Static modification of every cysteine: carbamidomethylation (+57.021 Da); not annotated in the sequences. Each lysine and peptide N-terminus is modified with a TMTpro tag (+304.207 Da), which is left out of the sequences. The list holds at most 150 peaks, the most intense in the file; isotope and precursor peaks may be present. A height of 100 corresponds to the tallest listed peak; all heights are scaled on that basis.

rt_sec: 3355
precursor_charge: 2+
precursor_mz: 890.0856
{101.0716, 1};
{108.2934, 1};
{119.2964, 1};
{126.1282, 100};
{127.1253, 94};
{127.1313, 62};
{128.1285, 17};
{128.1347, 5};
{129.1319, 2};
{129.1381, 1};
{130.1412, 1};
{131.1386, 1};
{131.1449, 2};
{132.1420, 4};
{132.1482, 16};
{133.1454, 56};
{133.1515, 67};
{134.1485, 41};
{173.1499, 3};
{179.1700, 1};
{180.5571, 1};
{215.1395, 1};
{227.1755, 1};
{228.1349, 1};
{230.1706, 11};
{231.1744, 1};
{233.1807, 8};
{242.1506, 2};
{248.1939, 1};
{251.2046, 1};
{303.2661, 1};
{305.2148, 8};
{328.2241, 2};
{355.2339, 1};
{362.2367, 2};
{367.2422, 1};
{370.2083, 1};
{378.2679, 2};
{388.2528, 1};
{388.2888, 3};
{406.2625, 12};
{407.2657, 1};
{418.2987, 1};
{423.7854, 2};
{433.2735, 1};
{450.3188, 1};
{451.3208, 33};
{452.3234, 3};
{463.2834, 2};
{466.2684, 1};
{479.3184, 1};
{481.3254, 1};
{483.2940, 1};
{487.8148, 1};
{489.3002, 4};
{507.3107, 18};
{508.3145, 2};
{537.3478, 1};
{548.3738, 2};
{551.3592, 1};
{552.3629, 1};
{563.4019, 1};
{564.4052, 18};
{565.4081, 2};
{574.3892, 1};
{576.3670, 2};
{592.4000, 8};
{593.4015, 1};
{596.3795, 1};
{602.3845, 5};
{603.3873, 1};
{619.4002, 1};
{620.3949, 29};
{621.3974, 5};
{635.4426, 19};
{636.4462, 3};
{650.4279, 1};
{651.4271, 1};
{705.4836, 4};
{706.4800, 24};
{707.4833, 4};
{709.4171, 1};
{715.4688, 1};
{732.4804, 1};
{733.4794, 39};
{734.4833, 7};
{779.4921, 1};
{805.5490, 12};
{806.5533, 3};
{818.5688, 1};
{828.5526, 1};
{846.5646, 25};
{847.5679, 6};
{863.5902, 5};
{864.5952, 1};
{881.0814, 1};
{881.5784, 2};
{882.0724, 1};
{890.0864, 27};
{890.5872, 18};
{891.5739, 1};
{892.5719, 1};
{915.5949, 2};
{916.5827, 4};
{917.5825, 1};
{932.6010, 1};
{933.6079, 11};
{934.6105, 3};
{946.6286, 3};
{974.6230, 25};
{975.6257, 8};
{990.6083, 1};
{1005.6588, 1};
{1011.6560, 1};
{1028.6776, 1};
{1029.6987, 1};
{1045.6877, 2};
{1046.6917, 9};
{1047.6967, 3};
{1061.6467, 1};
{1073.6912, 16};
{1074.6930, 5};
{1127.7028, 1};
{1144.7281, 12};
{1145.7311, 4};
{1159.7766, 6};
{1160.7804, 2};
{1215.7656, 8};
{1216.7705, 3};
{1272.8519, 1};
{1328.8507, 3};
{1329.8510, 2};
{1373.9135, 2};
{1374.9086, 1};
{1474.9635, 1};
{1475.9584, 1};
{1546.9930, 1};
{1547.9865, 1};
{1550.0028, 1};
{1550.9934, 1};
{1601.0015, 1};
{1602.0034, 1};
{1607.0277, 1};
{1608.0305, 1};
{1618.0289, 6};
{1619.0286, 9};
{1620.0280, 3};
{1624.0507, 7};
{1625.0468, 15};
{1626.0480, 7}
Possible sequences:
1. TTILLQVAALK - very high, 99%
Mods: only the fixed ones | Chemical formula: C70[13C]14H149N15[15N]4O21 | Mass error: +2.2 ppm | Explained intensity: 88% | Cleavages seen: 10 of 10 | Protein: Dedicator of cytokinesis protein 2 (DOCK2, Q92608) | Location: 787-797 | Organism: Homo sapiens | Stretches of unproven order: none
Peak identities:
ion	m/z
Imm-Q	101.07
tag reporter	126.13
tag reporter	127.13
tag reporter	127.13
tag reporter	128.13
tag reporter	128.13
tag reporter	129.13
tag reporter	129.14
tag reporter	130.14
tag reporter	131.14
tag reporter	131.14
tag reporter	132.14
tag reporter	132.15
tag reporter	133.15
tag reporter	133.15
tag reporter	134.15
TI internal	215.14
IL internal	227.18
QV internal	228.13
LQ internal	242.15
intact tag	305.21
TIL internal	328.22
LLQ internal	355.23
QVAA internal	370.21
a1	378.27
b1	406.26
b1 13C	407.27
y1	451.32
y1 13C	452.32
a2	479.32
b2-H2O	489.30
b2	507.31
b2 13C	508.31
y2	564.41
y2 13C	565.41
a3	592.40
a3 13C	593.40
b3-H2O	602.38
b3-H2O 13C	603.39
b3	620.39
b3 13C	621.40
y3	635.44
y3 13C	636.45
a4	705.48
y4	706.48
y4 13C	707.48
b4-H2O	715.47
b4	733.48
b4 13C	734.48
y5	805.55
y5 13C	806.55
a5	818.57
b5-H2O	828.55
b5	846.56
b5 13C	847.57
p-H2O++	881.08
p-NH3++	881.58
p-NH3++ 13C	882.07
p++	890.09
p++ 13C	890.59
y6-NH3	916.58
y6-NH3 13C	917.58
y6	933.61
y6 13C	934.61
a6	946.63
b6	974.62
b6 13C	975.63
y7	1046.69
y7 13C	1047.70
b7	1073.69
b7 13C	1074.69
b8-NH3	1127.70
b8	1144.73
b8 13C	1145.73
y8	1159.78
y8 13C	1160.78
b9	1215.77
b9 13C	1216.77
y9	1272.85
b10	1328.85
b10 13C	1329.85
y10	1373.91
y10 13C	1374.91

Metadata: Material from Homo sapiens was analysed. The sample: material: cells; health: childhood B cell precursor acute lymphoblastic leukemia; extract: soluble protein after heat treatment; fraction: 56. Peptides were produced with trypsin as the protease. Fragmentation: HCD; instrument: Q Exactive HF.